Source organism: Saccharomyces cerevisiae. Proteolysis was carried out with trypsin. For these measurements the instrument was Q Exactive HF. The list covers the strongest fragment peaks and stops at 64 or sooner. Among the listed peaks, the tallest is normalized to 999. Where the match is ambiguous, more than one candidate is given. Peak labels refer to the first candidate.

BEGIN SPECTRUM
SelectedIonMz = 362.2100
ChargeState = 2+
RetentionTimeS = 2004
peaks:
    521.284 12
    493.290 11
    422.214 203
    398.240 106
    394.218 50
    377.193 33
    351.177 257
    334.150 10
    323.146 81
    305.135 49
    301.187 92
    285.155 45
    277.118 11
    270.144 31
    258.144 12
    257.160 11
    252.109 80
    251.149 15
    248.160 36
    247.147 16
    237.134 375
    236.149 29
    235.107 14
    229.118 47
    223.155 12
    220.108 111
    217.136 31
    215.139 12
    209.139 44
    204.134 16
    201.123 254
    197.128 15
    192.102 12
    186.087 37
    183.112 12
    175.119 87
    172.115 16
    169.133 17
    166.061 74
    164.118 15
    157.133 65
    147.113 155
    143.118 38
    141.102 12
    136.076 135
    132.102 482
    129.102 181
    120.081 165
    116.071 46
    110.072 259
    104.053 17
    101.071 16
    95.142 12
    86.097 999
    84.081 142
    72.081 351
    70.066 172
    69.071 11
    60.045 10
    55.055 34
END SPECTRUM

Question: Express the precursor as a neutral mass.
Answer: Applying (m/z − 1.00728) × 2 yields 722.405 Da.

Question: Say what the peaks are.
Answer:
132.102  y1 +L
237.134  b2 +VH
351.177  b3 +N
422.214  b4 +A
521.284  b5 +V
334.150  b3-NH3
209.139  a2
394.218  a4
493.290  a5
186.087  internal NA
252.109  internal HN
285.155  internal NAV
323.146  internal HNA
72.081  imm. V
86.097  imm. L/I
110.072  imm. H

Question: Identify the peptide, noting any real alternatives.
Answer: VHNAVAL, probability 0.95

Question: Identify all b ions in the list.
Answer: b2, b3, b4 and b5.

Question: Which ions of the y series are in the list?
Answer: y1.

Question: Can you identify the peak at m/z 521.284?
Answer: The peak at m/z 521.284 is b5: the first 5 residues (VHNAV), charge 1+.

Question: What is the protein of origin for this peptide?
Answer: Methionine--tRNA ligase, cytoplasmic (MES1, P00958), residues 150 to 156.